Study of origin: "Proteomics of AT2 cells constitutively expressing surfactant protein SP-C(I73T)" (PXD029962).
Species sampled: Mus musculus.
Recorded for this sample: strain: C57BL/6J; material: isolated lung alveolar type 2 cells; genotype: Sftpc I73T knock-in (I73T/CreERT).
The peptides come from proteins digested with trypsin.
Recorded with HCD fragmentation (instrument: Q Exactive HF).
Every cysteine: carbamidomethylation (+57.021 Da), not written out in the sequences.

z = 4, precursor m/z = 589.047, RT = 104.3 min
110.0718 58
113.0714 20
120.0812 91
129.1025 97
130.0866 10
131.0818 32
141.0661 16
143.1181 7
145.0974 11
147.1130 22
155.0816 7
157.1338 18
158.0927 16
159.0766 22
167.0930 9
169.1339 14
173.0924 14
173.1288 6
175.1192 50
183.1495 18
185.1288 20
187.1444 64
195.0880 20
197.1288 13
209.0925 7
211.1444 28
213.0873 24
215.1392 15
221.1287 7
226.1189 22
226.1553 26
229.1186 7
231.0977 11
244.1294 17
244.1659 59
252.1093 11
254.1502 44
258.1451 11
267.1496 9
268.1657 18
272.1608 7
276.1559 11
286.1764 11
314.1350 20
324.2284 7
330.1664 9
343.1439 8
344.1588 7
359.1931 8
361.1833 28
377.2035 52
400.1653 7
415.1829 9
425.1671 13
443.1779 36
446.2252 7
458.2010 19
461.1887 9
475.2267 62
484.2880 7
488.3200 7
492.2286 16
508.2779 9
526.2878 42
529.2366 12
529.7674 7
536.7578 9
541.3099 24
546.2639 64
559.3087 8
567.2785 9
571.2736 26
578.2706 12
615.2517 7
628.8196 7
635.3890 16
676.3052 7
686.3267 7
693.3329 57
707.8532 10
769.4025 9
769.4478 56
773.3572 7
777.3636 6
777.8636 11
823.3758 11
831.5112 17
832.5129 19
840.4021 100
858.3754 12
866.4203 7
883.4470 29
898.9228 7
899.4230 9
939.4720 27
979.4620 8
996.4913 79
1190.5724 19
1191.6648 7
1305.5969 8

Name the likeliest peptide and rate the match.
1. GTLATLDKTFDGHGVFFANGER	near certain, 99%

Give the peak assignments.
110.0718 imm(H), 120.0812 imm(F), 131.0818 a2, 141.0661 b2-H2O, 145.0974 internal AT-CO, 155.0816 internal AT-H2O, 157.1338 internal LA-CO, 158.0927 y1-NH3, 159.0766 b2, 167.0930 internal GH-CO, 173.0924 internal AT, 175.1192 y1, 185.1288 internal LA, 187.1444 internal TL-CO, 195.0880 internal GH, 197.1288 internal TL-H2O, 215.1392 internal TL, 229.1186 internal LD, 244.1294 internal DK, 244.1659 a3, 252.1093 internal GHG, 254.1502 b3-H2O, 268.1657 internal TLA-H2O, 272.1608 b3, 286.1764 internal TLA, 330.1664 internal TLD, 344.1588 y3-NH3, 361.1833 y3, 458.2010 y4-NH3, 475.2267 y4, 529.2366 y5-NH3, 546.2639 y5, 567.2785 y10(2+), 676.3052 y6-NH3, 693.3329 y6, 707.8532 b14(2+), 777.3636 y14(2+), 777.8636 y14(2+) iso1, 823.3758 y7-NH3, 840.4021 y7, 898.9228 y16(2+), 899.4230 y16(2+) iso1, 939.4720 y8, 979.4620 y9-NH3, 996.4913 y9, 1190.5724 y11, 1305.5969 y12

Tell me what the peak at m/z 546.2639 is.
That peak, m/z 546.2639, is y5: the last 5 residues (ANGER), charge 1+.

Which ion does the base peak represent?
m/z 840.4021 corresponds to y7, i.e. the last 7 residues (FFANGER), charge 1+.

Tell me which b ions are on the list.
b2, b3 and b14.

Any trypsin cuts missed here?
The chain stayed uncut after K8, which makes 1.